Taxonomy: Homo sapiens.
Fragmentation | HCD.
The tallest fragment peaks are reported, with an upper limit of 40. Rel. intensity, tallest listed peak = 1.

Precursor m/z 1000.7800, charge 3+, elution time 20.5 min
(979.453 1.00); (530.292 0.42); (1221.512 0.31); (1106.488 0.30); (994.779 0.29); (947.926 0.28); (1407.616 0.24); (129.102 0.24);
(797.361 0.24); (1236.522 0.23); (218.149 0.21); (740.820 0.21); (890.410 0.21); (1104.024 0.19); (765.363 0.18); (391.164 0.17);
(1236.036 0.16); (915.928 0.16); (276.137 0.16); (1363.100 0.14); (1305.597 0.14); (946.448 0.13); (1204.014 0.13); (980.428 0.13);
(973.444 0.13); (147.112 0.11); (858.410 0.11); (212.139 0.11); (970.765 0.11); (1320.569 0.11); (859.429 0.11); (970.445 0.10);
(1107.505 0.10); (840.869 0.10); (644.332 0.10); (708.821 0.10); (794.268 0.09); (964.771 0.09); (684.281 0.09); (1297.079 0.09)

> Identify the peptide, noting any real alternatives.
M[Oxidation]KDQC[Carbamidomethyl]DKC[Carbamidomethyl]REILSVDC[Carbamidomethyl]STNNPSQAK (confidence 99%)

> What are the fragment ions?
129.102 -> y1-H2O; 147.112 -> y1; 212.139 -> b2-CH4SO; 218.149 -> y2; 276.137 -> b2; 391.164 -> b3; 530.292 -> y5; 644.332 -> y6; 684.281 -> b10++; 740.820 -> b11++; 794.268 -> b6; 797.361 -> b12++; 840.869 -> b13++; 859.429 -> y8; 890.410 -> b14++; 946.448 -> y9; 947.926 -> b15++; 994.779 -> precursor-H2O+++; 1104.024 -> y19++; 1106.488 -> y10; 1221.512 -> y11; 1236.036 -> b20++; 1297.079 -> y22-NH3++; 1305.597 -> y22++; 1320.569 -> y12; 1363.100 -> y23++; 1407.616 -> y13

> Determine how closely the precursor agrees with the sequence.
theoretical_mz=1000.7808; error=-0.8 ppm.